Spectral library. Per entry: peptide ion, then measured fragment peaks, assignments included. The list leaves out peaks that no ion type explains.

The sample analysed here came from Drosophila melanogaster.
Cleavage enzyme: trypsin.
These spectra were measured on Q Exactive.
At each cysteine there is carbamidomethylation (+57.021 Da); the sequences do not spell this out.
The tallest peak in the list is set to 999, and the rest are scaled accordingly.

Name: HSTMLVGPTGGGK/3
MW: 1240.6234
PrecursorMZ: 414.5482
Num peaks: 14
110.072 408 Imm-H
129.102 430 y1-H2O
130.086 162 y1-NH3
147.113 343 y1
225.098 167 b2
308.135 129 b3-H2O
318.177 359 y4
419.220 316 y5
457.186 471 b4
516.276 812 y6
542.272 238 a5
570.269 638 b5
573.299 999 y7
672.368 163 y8
Conf.: near certain

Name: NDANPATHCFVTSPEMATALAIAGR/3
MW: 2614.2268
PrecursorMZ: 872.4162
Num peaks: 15
120.081 312 Imm-F
175.119 229 y1
227.103 307 int PE
230.077 345 b2
301.114 184 b3
416.260 144 y4
487.298 298 y5
600.386 380 y6
600.820 327 y12++
671.418 341 y7
772.465 639 y8
843.509 478 y9
974.537 341 y10
1128.444 112 b10
1200.646 999 y12
Conf.: near certain

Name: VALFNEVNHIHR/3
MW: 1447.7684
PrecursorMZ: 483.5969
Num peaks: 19
110.071 130 Imm-H
120.081 999 Imm-F
143.118 542 a2
157.134 246 int AL-CO
171.113 480 b2
175.119 377 y1
185.129 126 int AL
244.093 123 int NE
312.177 312 y2
391.160 75 int FNE
425.262 120 y3
562.318 174 y4
583.296 166 y9++
639.842 100 y10++
676.363 616 y5
775.426 281 y6
904.471 162 y7
1018.504 138 y8
1349.712 185 y11
Conf.: near certain

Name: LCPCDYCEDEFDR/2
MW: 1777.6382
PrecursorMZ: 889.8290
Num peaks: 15
175.120 42 y1
230.096 40 int CP-CO
246.127 39 a2
258.091 54 int CP
274.122 88 b2
373.117 67 int PCD
566.254 43 y4
681.281 31 y5
810.322 29 y6
833.293 52 y12++
970.357 87 y7
1133.413 84 y8
1248.457 87 y9
1408.476 90 y10
1505.530 999 y11
Conf.: near certain

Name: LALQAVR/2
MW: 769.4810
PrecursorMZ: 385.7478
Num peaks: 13
101.071 67 Imm-Q
157.133 999 a2
158.093 74 y1-NH3
175.119 468 y1
185.128 666 b2
257.162 61 y2-NH3
313.186 78 int ALQ
345.224 616 y3
455.273 53 y4-H2O
456.261 157 y4-NH3
473.283 970 y4
586.366 878 y5
657.402 525 y6
Conf.: near certain

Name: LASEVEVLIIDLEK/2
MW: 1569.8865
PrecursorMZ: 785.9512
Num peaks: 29
102.055 89 Imm-E
129.102 268 y1-H2O
130.086 100 y1-NH3
147.113 210 y1
157.133 521 a2
185.129 613 b2
201.122 106 int EV-CO
213.160 102 int VL
217.082 444 int SE
229.118 300 int EV
254.149 97 b3-H2O
272.160 175 b3
316.148 88 int SEV
342.203 293 int EVL
383.191 128 b4-H2O
387.187 84 int ASEV
389.240 200 y3
401.202 97 b4
445.193 125 int SEVE
455.289 110 int EVLI
482.260 105 b5-H2O
500.269 127 b5
504.266 420 y4
617.352 500 y5
730.428 515 y6
843.522 829 y7
942.584 719 y8
1071.631 999 y9
1386.767 283 y12
Conf.: near certain